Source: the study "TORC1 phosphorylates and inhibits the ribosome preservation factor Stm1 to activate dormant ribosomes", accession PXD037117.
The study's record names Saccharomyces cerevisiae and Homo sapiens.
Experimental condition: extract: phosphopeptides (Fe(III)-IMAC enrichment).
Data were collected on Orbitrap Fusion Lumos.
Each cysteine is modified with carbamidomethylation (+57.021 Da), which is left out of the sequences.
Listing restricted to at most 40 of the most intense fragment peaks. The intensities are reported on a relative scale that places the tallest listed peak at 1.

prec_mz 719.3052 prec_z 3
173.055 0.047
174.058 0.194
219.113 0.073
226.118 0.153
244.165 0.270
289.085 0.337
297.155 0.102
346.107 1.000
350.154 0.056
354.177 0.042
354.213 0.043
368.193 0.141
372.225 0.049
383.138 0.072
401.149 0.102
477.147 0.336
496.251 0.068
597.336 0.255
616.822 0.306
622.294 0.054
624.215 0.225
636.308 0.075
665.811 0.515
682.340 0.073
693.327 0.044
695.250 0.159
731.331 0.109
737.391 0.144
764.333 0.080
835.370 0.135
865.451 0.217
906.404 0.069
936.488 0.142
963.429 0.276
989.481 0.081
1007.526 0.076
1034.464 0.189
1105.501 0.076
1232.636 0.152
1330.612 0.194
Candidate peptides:
#1 [+42.0106]-MDGMFAMPGAAAGAAS[+79.9663]PQQPK | 0.99
Modifications: acetylation on the N-terminus and phosphorylation on S16 | Explained intensity: 93% | Neutral mass: 2154.894 Da | Residues the ladder does not order: P8-A10, P17-Q18, P20-K21
Assignments:
173.055 0.047 (int. DG)
174.058 0.194 (b1)
219.113 0.073 (int. FA)
226.118 0.153 (int. PQ)
244.165 0.270 (y2)
289.085 0.337 (b2)
297.155 0.102 (int. PGAA)
346.107 1.000 (b3)
350.154 0.056 (int. MFA)
354.177 0.042 (int. PQQ)
354.213 0.043 (y3-H2O)
368.193 0.141 (int. PGAAA)
372.225 0.049 (y3)
383.138 0.072 (unknown)
401.149 0.102 (unknown)
477.147 0.336 (b4)
496.251 0.068 (unknown)
597.336 0.255 (y5)
616.822 0.306 (y14-H3PO4^2)
622.294 0.054 (unknown)
624.215 0.225 (b5)
636.308 0.075 (unknown)
665.811 0.515 (y14^2)
682.340 0.073 (y15-H3PO4^2)
693.327 0.044 (unknown)
695.250 0.159 (b6)
731.331 0.109 (y15^2)
737.391 0.144 (y7-H3PO4)
764.333 0.080 (y6)
835.370 0.135 (y7)
865.451 0.217 (y9-H3PO4)
906.404 0.069 (y8)
936.488 0.142 (y10-H3PO4)
963.429 0.276 (y9)
989.481 0.081 (unknown)
1007.526 0.076 (y11-H3PO4)
1034.464 0.189 (y10)
1105.501 0.076 (y11)
1232.636 0.152 (y14-H3PO4)
1330.612 0.194 (y14)